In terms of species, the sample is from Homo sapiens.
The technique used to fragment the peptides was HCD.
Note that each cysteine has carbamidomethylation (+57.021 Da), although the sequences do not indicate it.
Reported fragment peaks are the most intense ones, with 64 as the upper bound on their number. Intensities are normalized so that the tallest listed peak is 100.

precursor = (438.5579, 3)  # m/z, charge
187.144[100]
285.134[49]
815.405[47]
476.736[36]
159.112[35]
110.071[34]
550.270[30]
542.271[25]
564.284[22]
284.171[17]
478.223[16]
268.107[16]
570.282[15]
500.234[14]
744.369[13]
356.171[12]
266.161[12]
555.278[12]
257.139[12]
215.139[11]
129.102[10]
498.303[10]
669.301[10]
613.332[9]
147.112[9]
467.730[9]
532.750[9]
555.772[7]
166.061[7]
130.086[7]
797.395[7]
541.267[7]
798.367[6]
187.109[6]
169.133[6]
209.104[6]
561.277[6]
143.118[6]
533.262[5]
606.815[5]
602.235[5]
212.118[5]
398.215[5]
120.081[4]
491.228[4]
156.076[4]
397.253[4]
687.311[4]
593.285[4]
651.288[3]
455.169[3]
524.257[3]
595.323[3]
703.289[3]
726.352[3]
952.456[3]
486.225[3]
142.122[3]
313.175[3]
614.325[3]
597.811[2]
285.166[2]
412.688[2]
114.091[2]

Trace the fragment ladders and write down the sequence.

The precursor appears at m/z 438.5579 with charge 3+; its neutral mass is 1312.652 Da.

y series read C-terminus first; origin at water plus a proton (19.018):
y1 147.112: +128.094 = K
y2 284.171: +137.059 = H
y3 397.253: +113.082 = L/I
y4 498.303: +101.050 = T
y5 613.332: +115.029 = D
y6 744.369: +131.037 = M
y7 815.405: +71.036 = A
y8 952.456: +137.051 = H
Beyond the last y ion, up to the whole peptide (MH+): 361.20 = a gap, not read here

Reading, N- to C-terminus: [361.20]HAMDTLHK (unresolved stretches are given as masses). Leu and Ile weigh the same, so both are written L.

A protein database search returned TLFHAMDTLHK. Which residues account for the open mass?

361.20: TLF, 361.200 by calculation
Calculated mass 1312.660 Da; observed 1312.652 Da.

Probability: 90%
Interpreted peaks:
187.144: a2
285.134: int(FH)
815.405: y7
476.736: y8^2+
110.071: imm H
550.270: y9^2+
284.171: y2
744.369: y6
356.171: int(FHA)
266.161: y2-18
257.139: int(FH-28)
215.139: b2
129.102: y1-18
498.303: y4
613.332: y5
147.112: y1
467.730: y8-18^2+
130.086: y1-17
797.395: y7-18
541.267: y9-18^2+
209.104: int(HA)
606.815: y10^2+
398.215: int(LFH)
120.081: imm F
397.253: y3
455.169: int(HAMD)
595.323: y5-18
726.352: y6-18
952.456: y8
597.811: y10-18^2+